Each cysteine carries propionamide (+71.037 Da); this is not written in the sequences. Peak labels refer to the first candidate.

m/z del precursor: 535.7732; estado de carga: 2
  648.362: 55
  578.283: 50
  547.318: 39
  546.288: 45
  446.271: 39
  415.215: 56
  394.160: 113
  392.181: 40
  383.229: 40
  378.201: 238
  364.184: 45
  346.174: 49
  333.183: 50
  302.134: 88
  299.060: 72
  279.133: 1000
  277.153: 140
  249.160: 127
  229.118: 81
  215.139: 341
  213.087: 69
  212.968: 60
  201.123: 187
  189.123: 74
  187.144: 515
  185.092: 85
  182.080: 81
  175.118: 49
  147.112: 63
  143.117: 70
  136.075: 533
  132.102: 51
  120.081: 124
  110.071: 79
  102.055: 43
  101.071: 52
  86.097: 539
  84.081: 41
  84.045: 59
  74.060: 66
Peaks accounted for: 182.080 is y1+ +Y; 279.133 is y2+ +P; 394.160 is y3+ +D; 215.139 is b2+ +TL; 378.201 is b3+ +Y; 74.060 is a1+; 187.144 is a2+; 185.092 is int(DP-CO); 201.123 is int(LS); 213.087 is int(DP); 249.160 is int(LY-CO); 277.153 is int(LY); 302.134 is int(SVD); 346.174 is int(YLS-H2O); 364.184 is int(YLS); 415.215 is int(LSVD); 86.097 is immonium L/I; 136.075 is immonium Y
Top hit: TLYLSVDPY
Reliability: 98%
Other candidates: none in contention
PTMs: none; Calculated monoisotopic mass: 1069.5332 Da; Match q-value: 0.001; Source protein: Prostaglandin reductase 2 (PTGR2, Q32L99); Precursor neutral mass: 1069.532 Da; Termini: one end was not made by the enzyme; Order not shown by the fragments: T1-L2, L4-V6

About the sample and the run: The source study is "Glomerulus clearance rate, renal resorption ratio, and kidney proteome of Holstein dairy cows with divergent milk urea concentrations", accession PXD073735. The sample originates from Bos taurus. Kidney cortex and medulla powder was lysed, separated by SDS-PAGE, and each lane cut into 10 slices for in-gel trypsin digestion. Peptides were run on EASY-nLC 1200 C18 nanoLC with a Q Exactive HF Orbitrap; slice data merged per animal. Sample details: strain: German Holstein; material: kidney cortex and medulla; medium: total mixed ration, 15% crude protein. The protein sample was treated with trypsin for digestion. Acquisition was done on Q Exactive HF.